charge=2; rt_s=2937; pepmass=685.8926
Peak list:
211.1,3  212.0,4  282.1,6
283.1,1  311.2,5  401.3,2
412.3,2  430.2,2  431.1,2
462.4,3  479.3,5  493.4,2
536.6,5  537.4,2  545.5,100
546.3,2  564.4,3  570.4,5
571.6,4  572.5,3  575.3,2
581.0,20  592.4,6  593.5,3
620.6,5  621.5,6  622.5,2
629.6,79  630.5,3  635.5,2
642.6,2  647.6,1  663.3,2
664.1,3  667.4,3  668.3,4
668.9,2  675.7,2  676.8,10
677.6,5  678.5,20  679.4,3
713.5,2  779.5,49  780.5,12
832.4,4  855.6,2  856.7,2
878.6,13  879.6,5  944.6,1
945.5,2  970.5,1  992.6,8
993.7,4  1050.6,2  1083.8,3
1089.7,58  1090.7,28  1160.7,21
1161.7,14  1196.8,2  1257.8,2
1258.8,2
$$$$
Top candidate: IPAPNVTGGYLLR
Est. probability: 99%
Modifications: none
Error: -0.8 ppm
Bond coverage: 12 of 12
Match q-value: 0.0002
Neutral mass: 1369.771 Da
Order not shown by the fragments: none
Assignments:
211.1 b2
282.1 b3
401.3 y3
493.4 b5
545.5 y10^2+
564.4 y4
581.0 y11^2+
592.4 b6
593.5 b6 iso1
621.5 y5
622.5 y5 iso1
629.6 y12^2+
676.8 p-H2O^2+
678.5 y6
679.4 y6 iso1
779.5 y7
780.5 y7 iso1
878.6 y8
879.6 y8 iso1
970.5 b10
992.6 y9
993.7 y9 iso1
1083.8 b11
1089.7 y10
1090.7 y10 iso1
1160.7 y11
1161.7 y11 iso1
1196.8 b12
1257.8 y12
1258.8 y12 iso1

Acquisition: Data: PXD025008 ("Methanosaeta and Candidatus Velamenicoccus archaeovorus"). Sample details: run type: fraction series; organism: Methanosaeta and Candidatus Velamenicoccus archaeovorus (enrichment culture); material: cells; medium: methanogenic medium with limonene as carbon source; extract: 10 000 S pellet (10kS cells); fraction: gel slice 02. Proteins were cut into peptides with trypsin. Instrument: LTQ Orbitrap Velos (fragmentation by CID). MS2 resolution: low (0.5 m/z tolerance).